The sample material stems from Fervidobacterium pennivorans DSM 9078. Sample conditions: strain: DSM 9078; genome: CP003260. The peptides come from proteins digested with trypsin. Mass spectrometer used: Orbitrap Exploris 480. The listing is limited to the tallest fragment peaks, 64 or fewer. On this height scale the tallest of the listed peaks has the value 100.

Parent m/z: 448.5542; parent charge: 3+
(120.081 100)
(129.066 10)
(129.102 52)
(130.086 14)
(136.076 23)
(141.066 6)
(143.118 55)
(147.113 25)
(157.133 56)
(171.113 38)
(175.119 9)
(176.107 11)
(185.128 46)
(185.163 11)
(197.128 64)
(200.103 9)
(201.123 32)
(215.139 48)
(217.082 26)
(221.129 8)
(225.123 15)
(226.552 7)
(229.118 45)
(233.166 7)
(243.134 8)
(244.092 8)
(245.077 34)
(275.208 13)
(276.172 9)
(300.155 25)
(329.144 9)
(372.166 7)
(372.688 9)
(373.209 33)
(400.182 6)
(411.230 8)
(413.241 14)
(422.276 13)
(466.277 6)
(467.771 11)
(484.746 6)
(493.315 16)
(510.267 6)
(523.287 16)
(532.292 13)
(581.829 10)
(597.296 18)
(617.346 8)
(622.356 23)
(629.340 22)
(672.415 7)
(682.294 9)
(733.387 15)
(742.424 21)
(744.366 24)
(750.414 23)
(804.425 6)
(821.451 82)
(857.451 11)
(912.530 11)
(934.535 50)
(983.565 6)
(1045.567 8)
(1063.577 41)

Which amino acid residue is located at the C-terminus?
It is lysine (K).

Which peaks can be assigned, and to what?
120.081 is imm. F, 129.102 is y1-H2O, 130.086 is y1-NH3, 147.113 is y1, 215.139 is a2, 225.123 is b2-H2O, 243.134 is b2, 372.166 is internal-FSH, 372.688 is y6++, 373.209 is y3, 484.746 is y8-H2O++, 510.267 is y4, 597.296 is y5, 744.366 is y6, 857.451 is y7

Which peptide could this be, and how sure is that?
ELDELFSHPEK
Assignment confidence: 0.99
Runners-up: none found

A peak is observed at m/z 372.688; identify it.
m/z 372.688 = y6++; the last 6 residues (FSHPEK), charge 2+.

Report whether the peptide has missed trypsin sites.
None present.

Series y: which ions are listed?
y1, y3, y4, y5, y6 and y7.

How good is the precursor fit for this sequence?
The calculated m/z is 448.5541, so the error is +0.2 ppm.